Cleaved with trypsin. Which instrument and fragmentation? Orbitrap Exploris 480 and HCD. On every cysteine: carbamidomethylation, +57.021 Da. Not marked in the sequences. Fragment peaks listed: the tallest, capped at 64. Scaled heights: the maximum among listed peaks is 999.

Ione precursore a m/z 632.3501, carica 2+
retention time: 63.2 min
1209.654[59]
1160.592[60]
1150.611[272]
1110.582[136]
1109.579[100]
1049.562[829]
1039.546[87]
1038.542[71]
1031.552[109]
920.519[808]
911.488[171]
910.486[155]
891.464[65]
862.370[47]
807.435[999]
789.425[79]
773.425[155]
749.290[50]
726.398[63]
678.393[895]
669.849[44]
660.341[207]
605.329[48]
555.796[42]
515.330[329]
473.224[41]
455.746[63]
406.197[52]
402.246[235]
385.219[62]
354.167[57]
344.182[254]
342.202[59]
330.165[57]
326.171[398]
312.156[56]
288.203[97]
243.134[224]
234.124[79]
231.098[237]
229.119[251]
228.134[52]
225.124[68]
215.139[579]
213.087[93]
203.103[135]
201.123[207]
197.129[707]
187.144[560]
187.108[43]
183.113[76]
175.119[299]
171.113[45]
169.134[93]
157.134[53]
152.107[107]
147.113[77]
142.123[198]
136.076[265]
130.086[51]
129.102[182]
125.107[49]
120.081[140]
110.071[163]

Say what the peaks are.
y1 +R (175.119) | y2 +L (288.203) | y3 +N (402.246) | y4 +L (515.330) | y5 +Y (678.393) | y6 +E (807.435) | y7 +L (920.519) | y8 +E (1049.562) | y9 +T (1150.611) | b2 +LT (215.139) | b3 +E (344.182) | y3-17 (385.219) | y6-18 (789.425) | y8-18 (1031.552) | b2-18 (197.129) | b3-18 (326.171) | a2 (187.144) | TE-28 internal (203.103) | TE-18 internal (213.087) | EL-18 internal (225.124) | LN internal (228.134) | TE internal (231.098) | EL internal (243.134) | LEY internal (406.197) | TELE internal (473.224) | immonium Y (136.076)

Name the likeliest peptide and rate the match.
LTELEYLNLR, probability 0.99
Probable co-eluting peptide: IDLTLEVAQHLGNNTVR, charge 3, m/z 631.68; its peaks: b2 (229.119) | b3 (342.202) | y6 (660.341) | y7 (773.425) | y8 (910.486) | y9 (1038.542) | y10 (1109.579)